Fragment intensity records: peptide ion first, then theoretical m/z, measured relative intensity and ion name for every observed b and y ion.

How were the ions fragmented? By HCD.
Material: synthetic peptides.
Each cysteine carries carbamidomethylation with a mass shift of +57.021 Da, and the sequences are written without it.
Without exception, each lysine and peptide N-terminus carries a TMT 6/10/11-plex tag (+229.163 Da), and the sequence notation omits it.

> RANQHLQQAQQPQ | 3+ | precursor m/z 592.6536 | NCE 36
147.076	29	y1
244.129	100	y2
386.271	2	b1
418.738	15	b5^2
475.280	13	b6^2
539.309	26	b7^2
571.351	1	b3
603.339	29	b8^2
638.857	21	b9^2
699.410	3	b4
702.887	21	b10^2
766.916	8	b11^2
836.469	3	b5
949.553	2	b6
1077.611	1	b7

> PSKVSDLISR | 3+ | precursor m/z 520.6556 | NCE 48
175.119	69	y1
262.151	13	y2
375.235	5	y3
386.260	18	b3^2
414.255	5	b2
435.794	4	b4^2
479.310	4	b5^2
488.319	57	y4
536.824	100	b6^2
593.366	6	b7^2
603.346	5	y5
617.372	3	y9^2
690.378	7	y6
789.446	6	y7
1072.640	2	b6

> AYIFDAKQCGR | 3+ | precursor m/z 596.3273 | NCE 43
175.119	33	y1
232.140	12	y2
301.207	71	b1
392.171	10	y3
464.271	100	b2
474.766	51	y6^2
520.230	11	y4
532.279	3	y7^2
577.355	45	b3
605.814	4	y8^2
634.376	6	b7^2
662.356	4	y9^2
724.423	10	b4
743.887	6	y10^2
806.932	4	b10^2
839.450	31	b5
910.487	5	b6
948.525	9	y6
1063.552	5	y7
1210.620	7	y8

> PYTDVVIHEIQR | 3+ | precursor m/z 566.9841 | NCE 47
175.119	21	y1
303.178	6	y2
341.685	12	y5^2
416.262	15	y3
490.286	10	b2
545.304	21	y4
591.334	7	b3
682.363	18	y5
706.361	100	b4
795.447	7	y6
805.429	20	b5
894.516	3	y7
904.498	6	b6

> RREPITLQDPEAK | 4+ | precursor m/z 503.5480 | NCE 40
224.160	1	y2^2
271.690	11	b2^2
294.522	2	b5^3
328.205	17	b6^3
336.211	3	b3^2
337.208	13	y4^2
365.899	3	b7^3
376.276	53	y1
384.738	2	b4^2
386.271	3	b1
408.586	6	b8^3
446.928	18	b9^3
447.313	100	y2
491.803	21	b6^2
542.372	6	b2
548.345	25	b7^2
576.355	39	y3
612.375	25	b8^2
669.888	74	b9^2
670.885	10	y10^2
671.415	2	b3
673.408	18	y4
718.415	1	b10^2
788.435	1	y5